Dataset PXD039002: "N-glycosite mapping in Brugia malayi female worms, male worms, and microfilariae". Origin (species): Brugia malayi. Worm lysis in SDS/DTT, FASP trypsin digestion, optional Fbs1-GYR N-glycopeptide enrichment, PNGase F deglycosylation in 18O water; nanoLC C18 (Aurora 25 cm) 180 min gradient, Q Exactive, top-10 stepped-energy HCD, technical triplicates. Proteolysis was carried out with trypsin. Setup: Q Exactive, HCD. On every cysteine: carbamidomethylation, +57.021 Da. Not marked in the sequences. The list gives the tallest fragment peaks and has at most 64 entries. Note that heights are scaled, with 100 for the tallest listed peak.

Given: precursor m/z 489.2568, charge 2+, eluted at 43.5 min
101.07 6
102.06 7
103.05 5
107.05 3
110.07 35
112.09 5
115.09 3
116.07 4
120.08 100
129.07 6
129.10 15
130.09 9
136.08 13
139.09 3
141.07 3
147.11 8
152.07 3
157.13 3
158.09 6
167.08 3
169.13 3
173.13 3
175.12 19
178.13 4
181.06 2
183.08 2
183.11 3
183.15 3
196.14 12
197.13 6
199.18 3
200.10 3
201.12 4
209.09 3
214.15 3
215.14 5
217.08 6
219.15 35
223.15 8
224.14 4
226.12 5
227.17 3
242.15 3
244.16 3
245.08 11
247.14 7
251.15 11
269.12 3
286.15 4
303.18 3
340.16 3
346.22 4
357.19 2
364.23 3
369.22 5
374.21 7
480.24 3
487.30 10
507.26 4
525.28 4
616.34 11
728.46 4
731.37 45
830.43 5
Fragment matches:
y1: 175.12
y2: 303.18
y3: 374.21
y4: 487.30
y5: 616.34
y6: 731.37
y7: 830.43
b2: 247.14
y1-NH3: 158.09
y2-NH3: 286.15
y3-NH3: 357.19
a2: 219.15
int AQ: 200.10
int DE-CO: 217.08
int DE: 245.08
Imm-Q: 101.07
Imm-E: 102.06
Imm-R-NH3: 112.09
Imm-F: 120.08
Top candidate: FVDEIAQR
Confidence: 99%
Other contenders: n/a
PTMs: none
Formula: C43H68N12O14
Share of listed intensity explained: 54%
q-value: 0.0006
Source protein: Phosphatidylglycerophosphatase and protein-tyrosine phosphatase 1 (Bm3672, A0A0J9XXU9)
Residues: 109-116
Species: Brugia malayi
Measured neutral mass: 976.499 Da
Residues whose order the peaks leave open: none